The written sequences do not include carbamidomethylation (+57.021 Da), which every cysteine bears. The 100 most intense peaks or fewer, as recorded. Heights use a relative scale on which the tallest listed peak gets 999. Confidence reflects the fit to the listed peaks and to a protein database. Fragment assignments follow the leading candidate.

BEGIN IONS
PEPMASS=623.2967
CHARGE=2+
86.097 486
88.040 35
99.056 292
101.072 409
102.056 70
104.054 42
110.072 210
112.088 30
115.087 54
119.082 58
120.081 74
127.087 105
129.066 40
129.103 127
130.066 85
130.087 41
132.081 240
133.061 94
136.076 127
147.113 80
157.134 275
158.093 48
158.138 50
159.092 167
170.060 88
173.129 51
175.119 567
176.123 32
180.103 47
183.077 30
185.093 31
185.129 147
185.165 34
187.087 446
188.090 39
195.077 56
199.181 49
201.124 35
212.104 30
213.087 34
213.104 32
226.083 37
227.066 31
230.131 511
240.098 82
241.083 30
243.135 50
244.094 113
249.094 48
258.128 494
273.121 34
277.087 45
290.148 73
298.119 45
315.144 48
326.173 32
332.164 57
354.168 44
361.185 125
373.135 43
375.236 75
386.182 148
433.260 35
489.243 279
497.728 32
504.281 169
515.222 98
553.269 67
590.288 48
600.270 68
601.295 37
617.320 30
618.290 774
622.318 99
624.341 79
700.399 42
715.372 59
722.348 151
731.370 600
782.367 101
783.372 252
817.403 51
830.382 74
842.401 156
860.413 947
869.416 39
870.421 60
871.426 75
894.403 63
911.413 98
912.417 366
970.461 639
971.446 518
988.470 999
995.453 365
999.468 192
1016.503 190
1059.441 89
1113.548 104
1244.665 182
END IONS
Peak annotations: 175.119 (y1); 290.148 (y2); 361.185 (y3); 489.243 (y4); 618.290 (y5); 731.370 (y6); 860.413 (y7); 988.470 (y8); 258.128 (b2); 386.182 (b3); 515.222 (b4); 158.093 (y1-NH3); 273.121 (y2-NH3); 600.270 (y5-H2O); 842.401 (y7-H2O); 970.461 (y8-H2O); 971.446 (y8-NH3); 230.131 (a2); 243.135 (internal EI); 315.144 (internal WQ); 86.097 (Imm-L/I); 88.040 (Imm-D); 101.072 (Imm-Q); 102.056 (Imm-E); 112.088 (Imm-R-NH3); 159.092 (Imm-W); 176.123 (y1 iso1)
Suggested sequence: AWQEIEQADR (almost certain)
Elemental formula: C53H80N16O19; Calculated mass: 1244.5786 Da; Error: +0.2 ppm; Share of listed intensity explained: 55%; Backbone bonds with an ion: 8 of 9; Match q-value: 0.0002; Observed mass: 1244.579 Da

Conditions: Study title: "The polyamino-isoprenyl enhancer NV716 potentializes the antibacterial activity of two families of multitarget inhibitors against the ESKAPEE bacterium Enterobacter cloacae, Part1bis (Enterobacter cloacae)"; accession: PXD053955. The sample comes from Enterobacter cloacae. Sample conditions: strain: ATCC 23355; material: cell lysate; extract: streptavidin enrichment of click-labelled proteins. The proteins underwent trypsin digestion. The mass spectrometer used for acquisition was Q Exactive Plus. Where isotope peaks gave a fragment's charge, it was converted to its singly charged m/z.